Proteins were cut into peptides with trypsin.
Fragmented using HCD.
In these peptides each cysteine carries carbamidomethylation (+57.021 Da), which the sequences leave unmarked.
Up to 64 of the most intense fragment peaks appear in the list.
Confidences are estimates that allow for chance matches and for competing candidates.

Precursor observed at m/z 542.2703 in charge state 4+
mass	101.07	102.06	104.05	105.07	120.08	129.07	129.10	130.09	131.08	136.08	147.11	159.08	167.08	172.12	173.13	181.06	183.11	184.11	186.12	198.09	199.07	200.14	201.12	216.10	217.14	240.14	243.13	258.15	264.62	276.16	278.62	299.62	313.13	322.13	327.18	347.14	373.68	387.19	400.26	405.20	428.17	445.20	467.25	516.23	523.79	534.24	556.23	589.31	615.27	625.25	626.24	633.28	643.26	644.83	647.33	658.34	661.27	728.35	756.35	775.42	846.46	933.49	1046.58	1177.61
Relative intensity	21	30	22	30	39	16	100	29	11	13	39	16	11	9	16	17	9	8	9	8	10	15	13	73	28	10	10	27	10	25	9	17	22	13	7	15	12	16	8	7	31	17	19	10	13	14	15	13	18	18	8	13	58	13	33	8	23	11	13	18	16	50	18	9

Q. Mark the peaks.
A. y(1) 147.11, y(2) 276.16, y(3) 405.20, y(4) 534.24, y(5) 647.33, y(6) 775.42, y(7) 846.46, y(8) 933.49, y(8)(2+) 467.25, y(9) 1046.58, y(9)(2+) 523.79, y(10) 1177.61, y(10)(2+) 589.31, b(5) 661.27, y(1)-18 129.10, y(1)-17 130.09, y(2)-18 258.15, y(3)-18 387.19, y(4)-18 516.23, y(11)-17(2+) 644.83, b(3)-18 428.17, b(4)-18 556.23, b(4)-18(2+) 278.62, b(5)-18 643.26, b(5)-18(2+) 322.13, b(6)-18 756.35, a(1) 102.06, a(5) 633.28, internal-SA-28 131.08, internal-SA 159.08, internal-SL-28 173.13, internal-SL-18 183.11, internal-QS-18 198.09, internal-AK 200.14, internal-SL 201.12, internal-QS 216.10, internal-LE 243.13, internal-SQM 347.14, internal-LSAK 400.26, internal-CRQ 445.20, Q immonium 101.07, M immonium 104.05

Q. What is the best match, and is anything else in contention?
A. ECRQSLSQMLSAKLEEEK, 99%

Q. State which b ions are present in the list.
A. b5.